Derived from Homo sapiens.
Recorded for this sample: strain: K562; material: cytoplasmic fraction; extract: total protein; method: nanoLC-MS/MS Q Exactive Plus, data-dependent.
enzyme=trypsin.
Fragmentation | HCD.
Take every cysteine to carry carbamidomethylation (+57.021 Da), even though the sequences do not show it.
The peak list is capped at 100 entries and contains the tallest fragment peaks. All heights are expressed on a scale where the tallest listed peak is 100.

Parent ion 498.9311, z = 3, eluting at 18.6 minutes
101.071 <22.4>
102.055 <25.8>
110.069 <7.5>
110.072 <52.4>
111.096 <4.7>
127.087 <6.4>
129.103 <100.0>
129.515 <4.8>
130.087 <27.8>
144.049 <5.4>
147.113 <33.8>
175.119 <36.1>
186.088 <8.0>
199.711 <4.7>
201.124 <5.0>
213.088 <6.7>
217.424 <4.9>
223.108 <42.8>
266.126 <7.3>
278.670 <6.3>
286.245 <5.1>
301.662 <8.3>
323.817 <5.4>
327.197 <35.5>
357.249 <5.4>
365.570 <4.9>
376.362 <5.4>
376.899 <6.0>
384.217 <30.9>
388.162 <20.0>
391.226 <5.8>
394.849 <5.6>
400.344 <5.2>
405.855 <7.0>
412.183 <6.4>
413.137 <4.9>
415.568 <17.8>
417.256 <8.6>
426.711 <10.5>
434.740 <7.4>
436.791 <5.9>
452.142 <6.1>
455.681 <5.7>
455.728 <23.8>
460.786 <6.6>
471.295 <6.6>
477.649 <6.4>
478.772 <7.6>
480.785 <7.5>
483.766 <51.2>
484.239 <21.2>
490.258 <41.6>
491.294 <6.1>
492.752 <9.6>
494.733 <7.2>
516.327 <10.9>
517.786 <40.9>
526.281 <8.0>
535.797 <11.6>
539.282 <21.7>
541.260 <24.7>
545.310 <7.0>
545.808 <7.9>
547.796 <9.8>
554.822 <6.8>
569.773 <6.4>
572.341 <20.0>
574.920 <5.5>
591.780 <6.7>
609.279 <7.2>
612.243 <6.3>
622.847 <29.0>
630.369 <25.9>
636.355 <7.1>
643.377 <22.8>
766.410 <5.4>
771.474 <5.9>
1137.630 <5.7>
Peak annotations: [(101.071, "imm Q"), (110.072, "imm H"), (129.103, "y1-H2O"), (130.087, "y1-NH3"), (147.113, "y1"), (223.108, "a2"), (357.249, "y3"), (388.162, "b3"), (415.568, "y12³⁺"), (426.711, "b7²⁺"), (471.295, "y5"), (541.260, "b10²⁺"), (545.310, "y11-H2O²⁺"), (545.808, "y11-NH3²⁺"), (569.773, "b11²⁺"), (572.341, "y6"), (622.847, "y12²⁺"), (643.377, "y7"), (771.474, "y8")]
Call: SYHQAHKATGGPLK (almost certain)
Modified residues: none
Elemental formula: C66H103N21O19
Theoretical neutral mass: 1493.7739 Da
Error: -1.6 ppm
Bonds covered: 9 of 13
From protein: Thymocyte nuclear protein 1 (THYN1, Q9P016)
Protein positions: 180-193
Order not shown by the fragments: S1-Y2, Q4-H6, P12-L13